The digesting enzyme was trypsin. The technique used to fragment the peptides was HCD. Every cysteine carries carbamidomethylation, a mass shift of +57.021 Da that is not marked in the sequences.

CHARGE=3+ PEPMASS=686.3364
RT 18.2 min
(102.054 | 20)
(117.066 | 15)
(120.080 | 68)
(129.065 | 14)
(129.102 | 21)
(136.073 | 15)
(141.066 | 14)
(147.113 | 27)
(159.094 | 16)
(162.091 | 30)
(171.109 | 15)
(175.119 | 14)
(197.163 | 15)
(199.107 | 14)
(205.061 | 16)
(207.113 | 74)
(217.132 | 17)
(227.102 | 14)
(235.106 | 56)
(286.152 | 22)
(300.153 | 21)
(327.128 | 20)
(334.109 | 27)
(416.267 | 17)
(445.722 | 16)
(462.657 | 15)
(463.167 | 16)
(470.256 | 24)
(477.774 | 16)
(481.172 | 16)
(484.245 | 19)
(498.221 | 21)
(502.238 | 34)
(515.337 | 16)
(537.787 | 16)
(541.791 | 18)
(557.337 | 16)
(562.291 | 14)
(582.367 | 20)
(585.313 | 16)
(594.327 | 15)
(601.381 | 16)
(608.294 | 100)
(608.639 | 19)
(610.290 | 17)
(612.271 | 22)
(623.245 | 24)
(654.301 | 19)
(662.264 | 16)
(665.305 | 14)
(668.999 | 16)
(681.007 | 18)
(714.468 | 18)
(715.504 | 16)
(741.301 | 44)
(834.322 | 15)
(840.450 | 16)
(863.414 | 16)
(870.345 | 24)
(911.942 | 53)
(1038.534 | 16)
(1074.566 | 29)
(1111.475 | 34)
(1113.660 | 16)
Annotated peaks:
175.119: y1
498.221: y3
741.301: y5
870.345: y6
1111.475: y9
863.414: y14^2+
911.942: y15^2+
608.294: y15^3+
235.106: b2
1074.566: b10
537.787: b10^2+
594.327: b11^2+
286.152: b5-18^2+
585.313: b11-18^2+
207.113: a2
300.153: int. GLE
102.054: imm. E
120.080: imm. F
136.073: imm. Y
Peptide candidates:
  FSPEKFPLAGLEENYCR: 99%
Modified residues: only the fixed ones
Chemical formula: C93H137N23O28S
Error: +7.3 ppm
Residues the ladder does not order: F1-S2, E4-L8, A9-G10, E13-N14, Y15-C16